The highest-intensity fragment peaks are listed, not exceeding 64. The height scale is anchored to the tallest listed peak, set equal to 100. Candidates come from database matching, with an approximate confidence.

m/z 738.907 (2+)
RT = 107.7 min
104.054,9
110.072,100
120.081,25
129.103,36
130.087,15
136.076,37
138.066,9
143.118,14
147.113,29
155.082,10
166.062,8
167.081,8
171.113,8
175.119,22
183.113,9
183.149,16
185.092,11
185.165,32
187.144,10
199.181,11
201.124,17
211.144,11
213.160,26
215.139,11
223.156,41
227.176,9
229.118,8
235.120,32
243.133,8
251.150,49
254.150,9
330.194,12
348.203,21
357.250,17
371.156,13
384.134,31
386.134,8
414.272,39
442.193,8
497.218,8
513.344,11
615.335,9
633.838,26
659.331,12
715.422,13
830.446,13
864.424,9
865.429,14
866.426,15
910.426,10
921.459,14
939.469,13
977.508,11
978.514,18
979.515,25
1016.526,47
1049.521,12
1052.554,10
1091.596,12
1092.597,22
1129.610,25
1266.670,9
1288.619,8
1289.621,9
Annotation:
147.113 y1 +K
357.250 y3 +PL
414.272 y4 +G
513.344 y5 +V
715.422 y7 +AM
830.446 y8 +D
1016.526 y9 +W
1129.610 y10 +L
1266.670 y11 +H
633.838 y11^2
211.144 b2 +LP
348.203 b3 +H
129.103 y1-H2O
130.087 y1-NH3
330.194 b3-H2O
183.149 a2
254.150 internal VGP
104.054 immonium M
110.072 immonium H
Putative peptide: LPHLWDAMVGPLK (secure, 99%)
PTMs: none; Calculated mass: 1475.7959 Da; Share of listed intensity explained: 39%; Bond coverage: 9 of 12; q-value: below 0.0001; Source protein: B-TFIID TATA-box binding protein associated factor 1 (Btaf1, E9QAE3); Position in protein: 1045-1057; Taxon: Mus musculus
Probably mixed in: DMHLLSC[Carbamidomethyl]LESLR (2+), giving y1 175.119, b3 384.134, b4 497.218, y7 864.424, y8 977.508

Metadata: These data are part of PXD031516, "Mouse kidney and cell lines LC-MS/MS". Sample source (organism): Mus musculus. The sample: genotype: wild type. Proteolysis was carried out with trypsin. Dissociation method: HCD.